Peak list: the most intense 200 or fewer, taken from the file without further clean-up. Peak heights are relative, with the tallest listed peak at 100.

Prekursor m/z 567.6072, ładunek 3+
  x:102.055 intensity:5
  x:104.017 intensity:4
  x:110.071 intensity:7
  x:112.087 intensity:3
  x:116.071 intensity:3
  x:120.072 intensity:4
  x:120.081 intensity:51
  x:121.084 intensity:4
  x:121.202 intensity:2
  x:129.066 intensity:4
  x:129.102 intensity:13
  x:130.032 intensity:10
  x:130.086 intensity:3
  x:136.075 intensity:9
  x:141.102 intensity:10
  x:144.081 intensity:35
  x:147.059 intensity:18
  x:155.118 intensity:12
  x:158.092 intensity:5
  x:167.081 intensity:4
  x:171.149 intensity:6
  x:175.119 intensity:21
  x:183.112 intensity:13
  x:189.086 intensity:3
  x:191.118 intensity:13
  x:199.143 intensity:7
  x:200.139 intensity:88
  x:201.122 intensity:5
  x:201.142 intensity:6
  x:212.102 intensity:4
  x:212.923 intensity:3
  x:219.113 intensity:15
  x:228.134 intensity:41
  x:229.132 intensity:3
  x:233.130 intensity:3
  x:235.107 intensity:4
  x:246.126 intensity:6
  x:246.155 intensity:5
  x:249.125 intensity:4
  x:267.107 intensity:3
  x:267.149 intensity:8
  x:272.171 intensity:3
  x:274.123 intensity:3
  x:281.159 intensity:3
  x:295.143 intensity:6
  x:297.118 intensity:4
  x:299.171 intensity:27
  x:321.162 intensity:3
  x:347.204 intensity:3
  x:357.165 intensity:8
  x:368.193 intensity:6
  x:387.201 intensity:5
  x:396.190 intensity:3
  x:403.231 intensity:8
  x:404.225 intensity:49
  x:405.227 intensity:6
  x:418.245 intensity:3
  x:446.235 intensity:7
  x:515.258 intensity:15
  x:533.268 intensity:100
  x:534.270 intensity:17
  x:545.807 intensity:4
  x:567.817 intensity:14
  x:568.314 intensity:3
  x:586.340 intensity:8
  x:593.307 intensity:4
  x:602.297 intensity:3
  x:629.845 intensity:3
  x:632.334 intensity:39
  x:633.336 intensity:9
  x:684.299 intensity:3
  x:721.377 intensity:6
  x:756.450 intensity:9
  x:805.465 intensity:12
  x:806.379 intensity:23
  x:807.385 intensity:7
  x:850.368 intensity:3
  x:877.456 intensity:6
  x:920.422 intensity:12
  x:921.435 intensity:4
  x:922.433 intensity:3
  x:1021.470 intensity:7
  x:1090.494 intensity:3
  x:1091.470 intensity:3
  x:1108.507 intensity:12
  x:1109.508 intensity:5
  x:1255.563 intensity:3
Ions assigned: 175.119 -> y1, 246.155 -> y2, 347.204 -> y3, 404.225 -> y4, 533.268 -> y5, 632.334 -> y6, 806.379 -> y7, 920.422 -> y8, 1021.470 -> y9, 1108.507 -> y10, 1255.563 -> y11, 228.134 -> b2, 299.171 -> b3, 446.235 -> b4, 593.307 -> b5, 158.092 -> y1-NH3, 229.132 -> y2-NH3, 387.201 -> y4-NH3, 515.258 -> y5-H2O, 1090.494 -> y10-H2O, 1091.470 -> y10-NH3, 281.159 -> b3-H2O, 200.139 -> a2, 418.245 -> a4, 189.086 -> int(ST), 191.118 -> int(AF-CO), 219.113 -> int(AF), 235.107 -> int(FS), 246.126 -> int(C(pam)V-CO), 267.149 -> int(FF-CO), 274.123 -> int(C(pam)V), 295.143 -> int(FF), 102.055 -> E immonium, 112.087 -> R-NH3 immonium, 120.081 -> F immonium, 121.084 -> F immonium M+1, 201.142 -> a2 M+1, 405.227 -> y4 M+1, 534.270 -> y5 M+1, 633.336 -> y6 M+1, 807.385 -> y7 M+1, 1109.508 -> y10 M+1
Call: NIAFFSTNC(pam)VEGTAR, fairly high
Elemental formula: C73H113N21O24S
Theoretical neutral mass: 1699.7988 Da
Protein match: Sodium/potassium-transporting ATPase subunit alpha-1 (Atp1a1, Q8VDN2)
Stretches of unproven order: N1-I2

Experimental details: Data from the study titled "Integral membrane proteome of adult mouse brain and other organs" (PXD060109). Sample: Mus musculus. Sample conditions: genotype: wild type; material: intestine; extract: integral membrane fraction (carbonate-extracted); time: adult. Peptides were generated by digestion with trypsin.